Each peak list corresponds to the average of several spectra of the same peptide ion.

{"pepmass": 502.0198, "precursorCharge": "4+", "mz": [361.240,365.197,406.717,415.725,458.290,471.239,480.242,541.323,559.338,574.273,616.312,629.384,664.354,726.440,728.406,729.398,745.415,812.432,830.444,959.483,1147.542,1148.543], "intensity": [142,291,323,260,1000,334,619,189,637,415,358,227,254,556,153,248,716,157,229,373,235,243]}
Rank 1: HLLHDLTEMGIWTPTLK - 99%
Modifications: none; Molecular formula: C92H145N23O25S; Bonds covered: 9 of 16; Residues whose order the peaks leave open: H1-D5, M9-G10, T15-K17
Matched peaks: 458.290: y4; 745.415: y6; 559.338: y5; 480.242: b8^2; 574.273: b10^2; 959.483: b8; 616.312: b5; 471.239: b8-H2O^2; 406.717: b7-H2O^2; 415.725: b7^2; 729.398: b6; 1148.543: b10 iso1; 1147.542: b10; 830.444: b7; 541.323: y5-H2O; 812.432: b7-H2O; 361.240: y3

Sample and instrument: The material is from Zea mays. The fragments were produced by CID.